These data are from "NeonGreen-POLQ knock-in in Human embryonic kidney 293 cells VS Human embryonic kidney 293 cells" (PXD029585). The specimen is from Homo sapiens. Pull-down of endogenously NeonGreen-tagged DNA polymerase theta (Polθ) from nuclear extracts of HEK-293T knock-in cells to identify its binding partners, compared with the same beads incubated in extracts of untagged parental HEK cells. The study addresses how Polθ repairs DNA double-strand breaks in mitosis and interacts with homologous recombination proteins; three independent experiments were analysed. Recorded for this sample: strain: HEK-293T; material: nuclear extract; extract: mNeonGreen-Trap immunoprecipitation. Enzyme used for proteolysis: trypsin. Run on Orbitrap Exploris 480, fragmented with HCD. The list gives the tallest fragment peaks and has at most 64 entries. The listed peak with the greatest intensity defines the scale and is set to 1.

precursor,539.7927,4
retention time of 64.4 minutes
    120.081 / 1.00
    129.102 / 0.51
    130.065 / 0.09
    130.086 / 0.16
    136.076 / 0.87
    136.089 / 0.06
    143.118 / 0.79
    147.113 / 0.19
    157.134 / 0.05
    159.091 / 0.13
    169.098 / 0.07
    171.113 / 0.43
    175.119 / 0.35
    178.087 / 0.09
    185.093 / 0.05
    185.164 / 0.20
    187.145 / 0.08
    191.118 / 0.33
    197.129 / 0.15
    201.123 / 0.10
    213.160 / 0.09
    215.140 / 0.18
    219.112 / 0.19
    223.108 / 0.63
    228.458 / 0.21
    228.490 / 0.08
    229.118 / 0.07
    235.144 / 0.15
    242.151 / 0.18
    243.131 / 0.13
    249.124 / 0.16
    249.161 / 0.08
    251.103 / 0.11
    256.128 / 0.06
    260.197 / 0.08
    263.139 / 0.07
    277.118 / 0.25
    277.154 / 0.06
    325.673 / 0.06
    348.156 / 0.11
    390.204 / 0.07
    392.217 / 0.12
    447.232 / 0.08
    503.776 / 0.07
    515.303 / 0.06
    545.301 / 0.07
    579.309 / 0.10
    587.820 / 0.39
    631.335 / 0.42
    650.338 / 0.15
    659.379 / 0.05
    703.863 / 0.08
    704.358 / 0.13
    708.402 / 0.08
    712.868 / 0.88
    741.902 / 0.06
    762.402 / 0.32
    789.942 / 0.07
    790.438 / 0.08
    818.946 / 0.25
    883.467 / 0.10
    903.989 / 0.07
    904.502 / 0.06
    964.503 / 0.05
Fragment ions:
mz,ion
147.113,y(1) +K
260.197,y(2) +L
708.402,y(13)(2+)
789.942,y(14)(2+) +Y
903.989,y(16)(2+) +DL
251.103,b(2) +SY
129.102,y(1)-H2O
130.086,y(1)-NH3
223.108,a(2)
136.076,Y immonium
790.438,y(14)(2+) 13C
Suggested sequence: SYVDLYVKDKLDETGVALK
ID confidence: very likely
PTMs: none
Chemical formula: C98H158N22O32
Protein: DNA topoisomerase 2-beta (TOP2B, Q02880)